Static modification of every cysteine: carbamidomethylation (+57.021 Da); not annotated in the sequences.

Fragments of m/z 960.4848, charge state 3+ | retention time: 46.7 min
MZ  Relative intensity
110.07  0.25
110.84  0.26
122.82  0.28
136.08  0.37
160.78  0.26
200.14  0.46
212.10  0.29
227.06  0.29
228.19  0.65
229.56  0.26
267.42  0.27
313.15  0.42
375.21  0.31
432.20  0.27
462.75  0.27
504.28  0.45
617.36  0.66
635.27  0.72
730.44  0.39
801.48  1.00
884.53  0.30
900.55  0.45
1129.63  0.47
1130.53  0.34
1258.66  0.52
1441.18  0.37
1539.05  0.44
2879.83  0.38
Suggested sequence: QVFFHPLYNPNTYENDVALLELSR
Posterior probability: 90%
Modifications: none
Elemental formula: C133H195N33O39
Precursor mass error: +1.2 ppm
Explained intensity: 55%
Cleavages seen: 8 of 23
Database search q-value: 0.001
Marked peaks:
immonium H: 110.07
immonium Y: 136.08
a2: 200.14
internal-NP: 212.10
internal-PNT: 313.15
b3: 375.21
internal-FFH: 432.20
y4: 504.28
y5: 617.36
y6: 730.44
y7: 801.48
y8: 900.55
y10: 1129.63
y11: 1258.66

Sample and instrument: Digest: trypsin. These spectra were measured on Q Exactive.